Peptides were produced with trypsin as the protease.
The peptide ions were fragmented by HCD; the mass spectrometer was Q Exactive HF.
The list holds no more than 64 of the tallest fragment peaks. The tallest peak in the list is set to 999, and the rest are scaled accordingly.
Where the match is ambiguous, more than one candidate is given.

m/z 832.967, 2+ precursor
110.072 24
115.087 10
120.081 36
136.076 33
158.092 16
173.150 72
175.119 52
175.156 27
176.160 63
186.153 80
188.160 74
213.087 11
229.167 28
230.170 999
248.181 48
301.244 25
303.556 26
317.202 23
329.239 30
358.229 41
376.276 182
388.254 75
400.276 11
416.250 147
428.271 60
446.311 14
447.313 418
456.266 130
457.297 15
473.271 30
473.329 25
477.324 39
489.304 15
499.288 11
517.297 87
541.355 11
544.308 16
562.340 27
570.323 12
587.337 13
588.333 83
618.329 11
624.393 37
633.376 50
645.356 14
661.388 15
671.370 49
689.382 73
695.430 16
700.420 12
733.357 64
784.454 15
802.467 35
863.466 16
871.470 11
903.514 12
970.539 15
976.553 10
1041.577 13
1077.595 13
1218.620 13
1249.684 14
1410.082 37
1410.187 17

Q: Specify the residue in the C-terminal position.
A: Lysine, written K.

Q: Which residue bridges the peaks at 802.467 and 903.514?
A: The gap comes to 101.047. The residue that fits is threonine (T), residue mass 101.048.

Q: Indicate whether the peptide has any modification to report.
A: Yes, as follows: a TMT 6/10/11-plex tag on the N-terminus and a TMT 6/10/11-plex tag on K11.

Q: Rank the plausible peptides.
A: (tmt)-WTATLTEADAK(tmt) - 0.99

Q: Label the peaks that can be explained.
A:
y1 376.28
y2 447.31
y3 562.34
y4 633.38
y6 863.47
y7 976.55
y8 1077.60
y10 1249.68
b1 416.25
b2 517.30
b3 588.33
b4 689.38
b5 802.47
b6 903.51
b9 1218.62
b2-H2O 499.29
b3-H2O 570.32
b4-H2O 671.37
b5-H2O 784.45
a1 388.25
a2 489.30
a4 661.39
whole tag 230.17
Likely interfering peptide: (tmt)-PEIGSTGVAFTK(tmt) [z=2] - b2 456.27, y2 477.32, y3 624.39, y4 695.43, b7 871.47, b8 970.54, b9 1041.58